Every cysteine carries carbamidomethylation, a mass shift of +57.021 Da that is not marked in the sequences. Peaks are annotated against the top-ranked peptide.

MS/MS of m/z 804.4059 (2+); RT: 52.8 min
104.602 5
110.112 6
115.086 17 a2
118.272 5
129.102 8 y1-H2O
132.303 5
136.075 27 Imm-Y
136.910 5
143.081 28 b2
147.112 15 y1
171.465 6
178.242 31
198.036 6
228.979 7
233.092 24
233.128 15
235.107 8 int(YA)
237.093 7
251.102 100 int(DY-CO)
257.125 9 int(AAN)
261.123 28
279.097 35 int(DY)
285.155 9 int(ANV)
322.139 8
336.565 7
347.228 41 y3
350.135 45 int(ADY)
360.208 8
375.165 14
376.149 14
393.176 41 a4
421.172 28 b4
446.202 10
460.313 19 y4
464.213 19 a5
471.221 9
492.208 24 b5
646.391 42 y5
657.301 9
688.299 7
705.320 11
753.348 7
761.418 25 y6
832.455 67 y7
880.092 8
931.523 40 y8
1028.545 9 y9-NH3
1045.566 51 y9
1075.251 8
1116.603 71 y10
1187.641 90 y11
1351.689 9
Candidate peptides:
1. AADYAANVADWISLK (very high)
Calculated monoisotopic mass: 1606.7991 Da
Intensity explained: 76%
Order not shown by the fragments: D3-Y4, S13-L14

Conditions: The biological source of the sample is Prevotella intermedia ATCC 25611 = DSM 20706. Recorded for this sample: strain: ATCC 25611; medium: brain-heart infusion and tryptic soy broth with hemin, vitamin K and cysteine; time: 24 h growth. Protein cleavage by trypsin. Acquired on Orbitrap Fusion Lumos with HCD.